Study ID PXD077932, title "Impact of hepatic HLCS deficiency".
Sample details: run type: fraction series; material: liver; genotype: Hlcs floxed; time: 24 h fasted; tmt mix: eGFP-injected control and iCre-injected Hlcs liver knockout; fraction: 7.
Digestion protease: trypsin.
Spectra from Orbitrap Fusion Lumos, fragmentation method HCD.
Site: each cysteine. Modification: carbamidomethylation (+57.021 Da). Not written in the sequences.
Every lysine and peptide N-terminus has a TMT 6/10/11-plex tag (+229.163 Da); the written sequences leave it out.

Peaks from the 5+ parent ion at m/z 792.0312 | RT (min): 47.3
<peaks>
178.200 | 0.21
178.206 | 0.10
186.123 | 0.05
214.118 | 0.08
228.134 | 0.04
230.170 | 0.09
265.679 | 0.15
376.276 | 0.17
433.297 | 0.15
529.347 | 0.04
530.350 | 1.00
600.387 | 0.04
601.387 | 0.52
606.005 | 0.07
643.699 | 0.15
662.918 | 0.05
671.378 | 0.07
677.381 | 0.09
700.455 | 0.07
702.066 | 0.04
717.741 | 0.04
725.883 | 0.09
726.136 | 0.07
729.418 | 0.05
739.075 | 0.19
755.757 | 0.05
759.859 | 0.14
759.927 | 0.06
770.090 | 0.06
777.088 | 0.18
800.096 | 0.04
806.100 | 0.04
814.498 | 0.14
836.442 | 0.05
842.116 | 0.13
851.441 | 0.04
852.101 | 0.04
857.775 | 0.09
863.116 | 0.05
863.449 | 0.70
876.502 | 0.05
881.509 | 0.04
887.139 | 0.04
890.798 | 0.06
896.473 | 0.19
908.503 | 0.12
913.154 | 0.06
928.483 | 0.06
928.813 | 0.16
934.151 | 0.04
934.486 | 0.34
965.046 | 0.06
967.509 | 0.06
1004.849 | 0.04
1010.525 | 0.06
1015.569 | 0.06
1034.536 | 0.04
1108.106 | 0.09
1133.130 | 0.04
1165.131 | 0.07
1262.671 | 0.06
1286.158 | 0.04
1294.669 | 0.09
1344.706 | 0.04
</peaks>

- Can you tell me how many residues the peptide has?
  The peptide is 28 residues long.

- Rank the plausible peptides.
  KNHKEEM(ox)SQLTGQNSGDVNVEINVAPGK
Confidence in the match: near certain, 99%

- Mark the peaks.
  VN-28 internal (186.123); VN internal (214.118); IN internal (228.134); whole tag (230.170); y(3)(2+) (265.679); y(1) (376.276); y(2) (433.297); y(3) (530.350); y(4) (601.387); b(9)(3+) (606.005); b(10)(3+) (643.699); b(5)(2+) (662.918); b(11)(3+) (677.381); y(5) (700.455); b(13)(3+) (739.075); b(14)(3+) (777.088); b(15)(3+) (806.100); y(6) (814.498); b(17)(3+) (863.449); b(18)(3+) (896.473); b(9)(2+) (908.503); b(19)(3+) (934.486); b(10)(2+) (965.046); b(20)(3+) (967.509); b(21)(3+) (1010.525); b(11)(2+) (1015.569); b(13)(2+) (1108.106); b(14)(2+) (1165.131); b(17)-17(2+) (1286.158); b(17)(2+) (1294.669)